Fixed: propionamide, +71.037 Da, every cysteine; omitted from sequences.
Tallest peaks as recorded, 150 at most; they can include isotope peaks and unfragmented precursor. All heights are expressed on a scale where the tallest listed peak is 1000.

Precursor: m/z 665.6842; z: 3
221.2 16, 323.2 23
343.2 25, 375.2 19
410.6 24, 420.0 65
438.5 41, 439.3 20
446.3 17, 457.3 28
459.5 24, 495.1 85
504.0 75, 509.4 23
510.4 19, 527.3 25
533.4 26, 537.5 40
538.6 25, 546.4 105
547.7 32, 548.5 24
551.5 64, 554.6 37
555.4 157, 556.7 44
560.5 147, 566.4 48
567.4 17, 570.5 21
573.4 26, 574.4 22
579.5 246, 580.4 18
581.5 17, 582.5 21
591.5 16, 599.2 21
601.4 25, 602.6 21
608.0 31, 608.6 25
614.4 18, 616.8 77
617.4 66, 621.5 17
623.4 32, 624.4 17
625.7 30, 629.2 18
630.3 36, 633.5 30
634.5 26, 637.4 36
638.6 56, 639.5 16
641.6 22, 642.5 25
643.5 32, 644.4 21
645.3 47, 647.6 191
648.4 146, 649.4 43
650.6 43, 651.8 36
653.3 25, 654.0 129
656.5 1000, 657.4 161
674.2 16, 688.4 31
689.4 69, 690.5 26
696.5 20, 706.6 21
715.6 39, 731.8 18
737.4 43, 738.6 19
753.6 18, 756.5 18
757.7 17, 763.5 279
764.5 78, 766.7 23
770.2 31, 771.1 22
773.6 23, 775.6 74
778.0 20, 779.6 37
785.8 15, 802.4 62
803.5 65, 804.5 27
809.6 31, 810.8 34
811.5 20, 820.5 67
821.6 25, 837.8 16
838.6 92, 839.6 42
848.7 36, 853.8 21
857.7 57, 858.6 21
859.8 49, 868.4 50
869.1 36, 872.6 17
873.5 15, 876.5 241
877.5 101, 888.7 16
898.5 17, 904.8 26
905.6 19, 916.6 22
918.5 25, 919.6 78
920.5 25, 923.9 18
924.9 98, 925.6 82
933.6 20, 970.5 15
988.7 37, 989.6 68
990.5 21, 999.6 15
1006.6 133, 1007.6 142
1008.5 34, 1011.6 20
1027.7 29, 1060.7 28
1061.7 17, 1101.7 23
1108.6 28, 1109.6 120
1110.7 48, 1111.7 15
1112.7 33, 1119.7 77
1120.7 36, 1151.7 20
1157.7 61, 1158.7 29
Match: PAIGVGAGNTPAIIDDSADIK (confidence 0.99)
Chemical formula: C86H143N23O31 | Matched intensity: 28% | Cleavages seen: 11 of 20 | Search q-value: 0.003 | Protein: Aldehyde-alcohol dehydrogenase (adhE1, Q184F6) | Protein positions: 211-231 | Taxon: Clostridioides difficile | Neutral mass: 1994.031 Da
Annotated peaks: 533.4 (y5) | 648.4 (y6) | 763.5 (y7) | 876.5 (y8) | 1060.7 (y10) | 1157.7 (y11) | 579.5 (y11²⁺) | 566.4 (b7) | 623.4 (b8) | 737.4 (b9) | 838.6 (b10) | 1006.6 (b12) | 1119.7 (b13) | 560.5 (b13²⁺) | 924.9 (b20²⁺) | 495.1 (b12-H2O²⁺ or y9²⁺) | 567.4 (b7 13C) | 624.4 (b8 13C) | 649.4 (y6 13C) | 764.5 (y7 13C) | 839.6 (b10 13C) | 877.5 (y8 13C) | 1061.7 (y10 13C) | 1120.7 (b13 13C) | 1158.7 (y11 13C)

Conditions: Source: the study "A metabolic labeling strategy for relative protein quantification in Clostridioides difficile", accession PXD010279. Sample organism: Clostridioides difficile 630. Experimental condition: strain: 630Δerm; material: cells; extract: cytosolic protein fraction; medium: brain heart infusion (BHI) complex medium; time: late exponential phase; internal standard: 15N-labelled cells grown on 15N-CDCM. Enzyme: trypsin. Acquisition details: instrument LTQ Orbitrap Velos, fragmentation CID. MS2 resolution: low (0.5 m/z tolerance).